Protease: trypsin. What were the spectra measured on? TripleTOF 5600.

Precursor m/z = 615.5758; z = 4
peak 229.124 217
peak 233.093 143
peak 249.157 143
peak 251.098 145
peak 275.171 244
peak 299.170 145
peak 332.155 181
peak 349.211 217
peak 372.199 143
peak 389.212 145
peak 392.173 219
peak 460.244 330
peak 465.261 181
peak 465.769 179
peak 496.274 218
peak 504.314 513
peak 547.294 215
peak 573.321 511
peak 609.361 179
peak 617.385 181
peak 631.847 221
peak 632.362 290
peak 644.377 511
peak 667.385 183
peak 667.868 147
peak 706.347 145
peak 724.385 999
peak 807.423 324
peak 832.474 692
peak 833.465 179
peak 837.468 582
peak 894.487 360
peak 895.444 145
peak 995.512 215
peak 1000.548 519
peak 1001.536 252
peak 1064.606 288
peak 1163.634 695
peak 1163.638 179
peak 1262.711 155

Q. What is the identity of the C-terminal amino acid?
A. K, lysine.

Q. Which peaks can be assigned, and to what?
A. 233.093: int(MT) | 275.171: y3 | 299.170: int(LAN) | 389.212: y4 | 460.244: y5 | 465.261: b8²⁺ | 504.314: b4 | 573.321: b10-H2O²⁺ | 617.385: b5 | 631.847: b11²⁺ | 644.377: y7 | 667.385: b12²⁺ | 724.385: b13-NH3²⁺ | 807.423: y8 | 832.474: b7 | 995.512: y10 | 1163.634: b10 | 1262.711: b11

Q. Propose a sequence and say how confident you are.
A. RLPHLTNPYAVAMTSYALANAGK - 0.99

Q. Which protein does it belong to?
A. Complement C3 (c3, P98093), residues 1156 to 1178; number of other genes with the same peptide: 2.